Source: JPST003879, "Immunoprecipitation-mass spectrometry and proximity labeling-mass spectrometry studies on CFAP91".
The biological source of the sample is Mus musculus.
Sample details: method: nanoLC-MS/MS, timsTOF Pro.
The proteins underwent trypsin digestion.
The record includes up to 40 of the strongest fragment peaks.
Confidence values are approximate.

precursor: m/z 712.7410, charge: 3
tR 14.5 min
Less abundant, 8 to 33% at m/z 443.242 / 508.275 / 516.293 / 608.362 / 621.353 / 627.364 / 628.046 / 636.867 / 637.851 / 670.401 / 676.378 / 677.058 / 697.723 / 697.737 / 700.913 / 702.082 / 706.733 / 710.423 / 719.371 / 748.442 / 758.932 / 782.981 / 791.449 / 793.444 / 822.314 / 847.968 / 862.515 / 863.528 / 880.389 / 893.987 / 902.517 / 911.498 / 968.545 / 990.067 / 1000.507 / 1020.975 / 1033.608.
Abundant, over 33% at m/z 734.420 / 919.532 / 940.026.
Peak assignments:
m/z 734.420: y6
m/z 862.515: y7
m/z 919.532: y8
m/z 940.026: y16(2+)
m/z 719.371: b6
m/z 902.517: y8-17
m/z 706.733: precursor-18(3+)
Plausible peptides:
1. (cam)-TVGQLYKEQLGKLMTTLR | long shot, 35%
2. another sequence or form | likely, 65%
Precursor neutral mass: 2135.201 Da